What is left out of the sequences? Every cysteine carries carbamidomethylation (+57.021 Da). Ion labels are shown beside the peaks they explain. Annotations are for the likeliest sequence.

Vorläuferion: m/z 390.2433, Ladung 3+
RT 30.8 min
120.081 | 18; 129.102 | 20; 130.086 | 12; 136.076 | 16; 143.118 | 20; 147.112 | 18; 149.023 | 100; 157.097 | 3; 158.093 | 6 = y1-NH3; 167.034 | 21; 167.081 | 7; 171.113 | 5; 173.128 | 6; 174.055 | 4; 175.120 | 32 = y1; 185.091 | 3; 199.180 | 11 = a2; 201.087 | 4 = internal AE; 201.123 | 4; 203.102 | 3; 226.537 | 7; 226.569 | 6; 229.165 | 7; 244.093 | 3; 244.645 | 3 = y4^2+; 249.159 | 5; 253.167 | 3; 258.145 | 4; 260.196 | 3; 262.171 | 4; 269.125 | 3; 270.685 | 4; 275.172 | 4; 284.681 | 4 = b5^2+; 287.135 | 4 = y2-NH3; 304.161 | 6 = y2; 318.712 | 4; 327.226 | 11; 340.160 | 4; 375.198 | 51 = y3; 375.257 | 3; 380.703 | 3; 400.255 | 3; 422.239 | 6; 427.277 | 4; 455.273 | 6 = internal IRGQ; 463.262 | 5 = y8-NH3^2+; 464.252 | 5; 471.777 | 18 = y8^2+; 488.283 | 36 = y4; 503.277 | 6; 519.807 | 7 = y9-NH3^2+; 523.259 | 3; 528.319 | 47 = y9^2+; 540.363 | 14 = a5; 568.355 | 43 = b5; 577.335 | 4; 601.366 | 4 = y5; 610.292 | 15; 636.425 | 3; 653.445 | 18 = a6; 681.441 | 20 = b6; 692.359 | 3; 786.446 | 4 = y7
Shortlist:
  IIRGQILAER (confidence 99%)
Modifications: none
Elemental formula: C51H93N17O14
Calculated mass: 1167.7088 Da
Explained intensity: 46%
Bonds covered: 8 of 9
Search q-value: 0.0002
Protein: ABC transporter permease (CBS1_06685, A0ABX5QSN2)
Species: Fervidobacterium changbaicum
Measured neutral mass: 1167.708 Da
Stretches of unproven order: G4-Q5

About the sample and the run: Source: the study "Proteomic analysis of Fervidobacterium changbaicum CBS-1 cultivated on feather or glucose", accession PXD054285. Sample source (organism): Fervidobacterium changbaicum. Recorded for this sample: strain: CBS-1; genome: CP026721. The proteins had been digested by trypsin. The experiment used Orbitrap Exploris 480 as its mass spectrometer.